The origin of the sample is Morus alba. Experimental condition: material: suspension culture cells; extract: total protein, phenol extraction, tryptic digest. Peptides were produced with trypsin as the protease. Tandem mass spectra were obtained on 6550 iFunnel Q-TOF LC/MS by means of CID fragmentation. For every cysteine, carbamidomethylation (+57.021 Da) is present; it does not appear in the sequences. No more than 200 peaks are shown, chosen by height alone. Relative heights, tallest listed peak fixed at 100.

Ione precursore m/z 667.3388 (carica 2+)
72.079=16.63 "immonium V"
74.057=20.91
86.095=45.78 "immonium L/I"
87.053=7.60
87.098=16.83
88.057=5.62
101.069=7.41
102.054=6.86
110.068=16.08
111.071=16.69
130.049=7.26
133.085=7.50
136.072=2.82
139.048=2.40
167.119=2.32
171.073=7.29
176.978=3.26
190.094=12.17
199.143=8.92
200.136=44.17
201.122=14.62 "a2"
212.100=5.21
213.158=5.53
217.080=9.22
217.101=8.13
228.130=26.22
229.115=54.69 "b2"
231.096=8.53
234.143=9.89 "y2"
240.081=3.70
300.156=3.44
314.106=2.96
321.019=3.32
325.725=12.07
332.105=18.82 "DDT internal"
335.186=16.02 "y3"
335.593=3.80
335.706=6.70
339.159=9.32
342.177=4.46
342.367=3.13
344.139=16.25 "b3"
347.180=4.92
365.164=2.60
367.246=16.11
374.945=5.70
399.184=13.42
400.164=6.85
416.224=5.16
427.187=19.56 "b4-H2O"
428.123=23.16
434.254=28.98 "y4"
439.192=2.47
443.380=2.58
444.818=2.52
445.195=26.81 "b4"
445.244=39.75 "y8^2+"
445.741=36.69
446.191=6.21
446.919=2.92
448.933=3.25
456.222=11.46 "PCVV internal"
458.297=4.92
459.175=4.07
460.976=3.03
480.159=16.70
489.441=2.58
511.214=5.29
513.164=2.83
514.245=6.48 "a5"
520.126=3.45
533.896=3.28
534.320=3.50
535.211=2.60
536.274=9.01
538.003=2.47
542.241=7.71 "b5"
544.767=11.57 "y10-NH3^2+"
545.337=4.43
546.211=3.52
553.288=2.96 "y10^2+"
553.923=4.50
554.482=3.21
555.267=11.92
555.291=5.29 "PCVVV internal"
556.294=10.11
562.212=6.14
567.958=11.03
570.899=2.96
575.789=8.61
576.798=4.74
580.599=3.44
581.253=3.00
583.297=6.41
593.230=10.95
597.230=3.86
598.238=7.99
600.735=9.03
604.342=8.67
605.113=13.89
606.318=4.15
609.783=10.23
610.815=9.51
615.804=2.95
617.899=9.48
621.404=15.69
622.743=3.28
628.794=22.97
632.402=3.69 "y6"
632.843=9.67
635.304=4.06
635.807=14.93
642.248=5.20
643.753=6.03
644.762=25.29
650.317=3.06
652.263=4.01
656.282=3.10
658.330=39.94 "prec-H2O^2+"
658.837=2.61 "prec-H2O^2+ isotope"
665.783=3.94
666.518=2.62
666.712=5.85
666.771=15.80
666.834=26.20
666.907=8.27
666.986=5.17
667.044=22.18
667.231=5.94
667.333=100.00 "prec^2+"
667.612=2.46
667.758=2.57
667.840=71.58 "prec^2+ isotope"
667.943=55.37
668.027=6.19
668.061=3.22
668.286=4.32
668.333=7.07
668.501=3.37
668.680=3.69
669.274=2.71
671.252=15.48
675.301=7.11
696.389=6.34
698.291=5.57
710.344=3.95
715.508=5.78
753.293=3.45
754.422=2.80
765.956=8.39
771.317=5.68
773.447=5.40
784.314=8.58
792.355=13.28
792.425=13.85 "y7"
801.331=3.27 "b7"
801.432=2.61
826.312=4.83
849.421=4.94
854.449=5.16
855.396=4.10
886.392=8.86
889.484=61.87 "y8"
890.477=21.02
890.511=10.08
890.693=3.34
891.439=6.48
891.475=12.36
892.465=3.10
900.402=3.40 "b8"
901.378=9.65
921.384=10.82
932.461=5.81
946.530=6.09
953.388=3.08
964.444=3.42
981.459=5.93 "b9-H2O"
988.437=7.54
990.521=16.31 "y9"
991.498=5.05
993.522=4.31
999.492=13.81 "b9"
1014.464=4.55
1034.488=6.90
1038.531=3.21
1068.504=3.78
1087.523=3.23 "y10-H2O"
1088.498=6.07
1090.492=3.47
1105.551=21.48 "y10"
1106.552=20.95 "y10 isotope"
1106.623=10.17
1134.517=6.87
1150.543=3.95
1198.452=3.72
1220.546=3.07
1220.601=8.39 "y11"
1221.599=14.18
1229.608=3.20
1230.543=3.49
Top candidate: LDDTPCVVVTSK
Estimated confidence: very strong, 99%
Other possibilities: none in contention
Modifications: only the fixed ones | Monoisotopic mass: 1332.6595 Da | Mass error: +2.6 ppm | Backbone bonds with an ion: 10 of 11 | Source protein: Endoplasmin homolog (L484_021880, W9SBY5) | Order not fixed by the main ion series: S11-K12